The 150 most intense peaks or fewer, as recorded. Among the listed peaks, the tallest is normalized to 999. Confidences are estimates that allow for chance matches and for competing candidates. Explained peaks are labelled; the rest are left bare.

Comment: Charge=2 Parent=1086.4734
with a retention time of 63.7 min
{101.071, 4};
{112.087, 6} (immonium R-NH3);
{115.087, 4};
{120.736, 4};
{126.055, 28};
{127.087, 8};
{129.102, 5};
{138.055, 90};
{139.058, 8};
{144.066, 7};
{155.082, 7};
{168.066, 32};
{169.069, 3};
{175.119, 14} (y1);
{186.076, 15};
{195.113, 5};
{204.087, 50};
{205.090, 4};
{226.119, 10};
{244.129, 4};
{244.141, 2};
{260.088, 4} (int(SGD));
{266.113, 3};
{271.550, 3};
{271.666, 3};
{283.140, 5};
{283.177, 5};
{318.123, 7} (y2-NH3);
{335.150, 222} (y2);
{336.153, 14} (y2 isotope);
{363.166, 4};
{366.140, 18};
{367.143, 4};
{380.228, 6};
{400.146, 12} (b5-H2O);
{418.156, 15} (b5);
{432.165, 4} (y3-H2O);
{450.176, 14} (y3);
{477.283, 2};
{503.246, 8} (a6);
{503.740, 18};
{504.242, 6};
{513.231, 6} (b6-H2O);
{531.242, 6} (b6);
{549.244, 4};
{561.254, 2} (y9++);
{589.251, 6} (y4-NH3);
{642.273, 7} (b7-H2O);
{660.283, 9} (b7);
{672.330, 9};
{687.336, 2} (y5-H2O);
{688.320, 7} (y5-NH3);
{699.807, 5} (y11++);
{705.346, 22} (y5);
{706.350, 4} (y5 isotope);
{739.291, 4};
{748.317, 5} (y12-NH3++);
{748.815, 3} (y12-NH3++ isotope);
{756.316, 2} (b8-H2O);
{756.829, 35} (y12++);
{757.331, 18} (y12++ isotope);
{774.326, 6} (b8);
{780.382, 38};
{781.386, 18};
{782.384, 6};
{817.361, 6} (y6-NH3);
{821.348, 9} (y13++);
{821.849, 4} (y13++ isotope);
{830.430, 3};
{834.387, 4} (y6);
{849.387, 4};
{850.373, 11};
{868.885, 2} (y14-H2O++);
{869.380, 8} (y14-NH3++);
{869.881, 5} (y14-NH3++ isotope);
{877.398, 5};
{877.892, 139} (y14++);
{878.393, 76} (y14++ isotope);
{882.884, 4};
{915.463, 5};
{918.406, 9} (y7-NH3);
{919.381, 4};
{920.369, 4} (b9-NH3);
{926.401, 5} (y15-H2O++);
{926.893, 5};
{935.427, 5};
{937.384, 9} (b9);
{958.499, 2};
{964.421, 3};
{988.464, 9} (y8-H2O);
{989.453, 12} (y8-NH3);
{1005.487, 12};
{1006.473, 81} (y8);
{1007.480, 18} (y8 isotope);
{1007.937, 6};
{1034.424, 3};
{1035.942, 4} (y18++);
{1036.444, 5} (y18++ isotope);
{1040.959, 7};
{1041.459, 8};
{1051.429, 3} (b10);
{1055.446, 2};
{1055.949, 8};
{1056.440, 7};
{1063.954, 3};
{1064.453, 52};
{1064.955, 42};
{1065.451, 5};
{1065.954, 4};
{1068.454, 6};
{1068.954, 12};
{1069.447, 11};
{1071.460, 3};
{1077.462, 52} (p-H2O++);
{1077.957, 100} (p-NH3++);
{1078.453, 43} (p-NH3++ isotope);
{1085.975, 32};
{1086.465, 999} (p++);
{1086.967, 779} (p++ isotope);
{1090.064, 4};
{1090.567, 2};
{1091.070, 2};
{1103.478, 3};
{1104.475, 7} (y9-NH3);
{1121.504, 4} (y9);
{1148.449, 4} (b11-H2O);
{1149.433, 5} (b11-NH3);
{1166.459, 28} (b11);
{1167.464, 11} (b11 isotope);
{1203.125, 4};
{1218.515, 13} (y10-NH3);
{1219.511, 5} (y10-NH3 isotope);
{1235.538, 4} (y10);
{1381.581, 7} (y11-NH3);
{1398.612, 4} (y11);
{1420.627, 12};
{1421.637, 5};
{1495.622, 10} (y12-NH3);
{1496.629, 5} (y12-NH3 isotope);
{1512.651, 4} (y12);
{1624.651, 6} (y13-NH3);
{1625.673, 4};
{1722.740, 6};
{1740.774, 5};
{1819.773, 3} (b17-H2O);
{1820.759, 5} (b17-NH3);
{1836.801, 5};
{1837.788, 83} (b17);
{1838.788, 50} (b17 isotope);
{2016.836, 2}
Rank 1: TGSGDIENYNDATQ[Deamidated]VRDC[Carbamidomethyl]R
Reliability: confident, 99%
Formula: C85H134N28O37S
Theoretical neutral mass: 2170.9185 Da
Intensity explained: 80%
Bonds covered: 13 of 18
Precursor neutral mass: 2170.932 Da
Order taken from the database: G2-D5, A12-T13, V15-R16

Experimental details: Sampled organism(s): Homo sapiens. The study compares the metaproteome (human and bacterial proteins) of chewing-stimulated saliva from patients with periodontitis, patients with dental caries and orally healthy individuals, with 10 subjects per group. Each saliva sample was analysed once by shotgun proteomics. Recorded for this sample: material: stimulated saliva; extract: LysC and trypsin digest; method: nano-LC C18 reversed phase, Q Exactive HF, top12 DDA HCD. Proteins were digested with trypsin. The peptide ions were fragmented by HCD.